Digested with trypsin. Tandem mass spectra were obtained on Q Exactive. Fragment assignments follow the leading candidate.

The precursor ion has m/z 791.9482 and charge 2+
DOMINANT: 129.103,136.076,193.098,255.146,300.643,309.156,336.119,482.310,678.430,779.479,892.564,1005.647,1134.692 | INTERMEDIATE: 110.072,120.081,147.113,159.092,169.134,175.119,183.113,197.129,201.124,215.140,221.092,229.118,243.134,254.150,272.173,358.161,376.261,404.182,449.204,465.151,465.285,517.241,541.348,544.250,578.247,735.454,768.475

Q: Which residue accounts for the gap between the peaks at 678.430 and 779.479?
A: With a residue mass of 101.048, threonine (T) matches the gap of 101.049.

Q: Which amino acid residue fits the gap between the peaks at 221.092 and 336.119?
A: The separation is 115.027, consistent with aspartate (D) at residue mass 115.027.

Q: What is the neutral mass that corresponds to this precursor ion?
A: Neutral mass = 2 × (m/z − 1.00728) = 1581.882 Da.

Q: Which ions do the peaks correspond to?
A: 175.119: y1 +R, 272.173: y2 +P, 482.310: y4 +PL, 678.430: y6 +PV, 779.479: y7 +T, 892.564: y8 +I, 1005.647: y9 +L, 1134.692: y10 +E, 221.092: b2 +GY, 336.119: b3 +D, 449.204: b4 +L, 578.247: b5 +E, 255.146: y2-NH3, 465.285: y4-NH3, 193.098: a2, 169.134: internal PV-CO, 197.129: internal PV, 201.124: internal DL-CO, 215.140: internal IT, 229.118: internal DL, 243.134: internal LE, 358.161: internal DLE, 136.076: Y immonium

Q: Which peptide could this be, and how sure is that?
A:
1. GYDLELITPVPLPR [99%]

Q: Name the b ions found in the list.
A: b2, b3, b4 and b5.

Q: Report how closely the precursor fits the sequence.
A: Computed m/z 791.9456, giving +3.3 ppm error.

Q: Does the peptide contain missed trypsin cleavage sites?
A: There are none.

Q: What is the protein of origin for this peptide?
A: UDP-N-acetylglucosamine--N-acetylmuramyl-(pentapeptide) pyrophosphoryl-undecaprenol N-acetylglucosamine transferase (murG, A0R016), residues 65 to 78.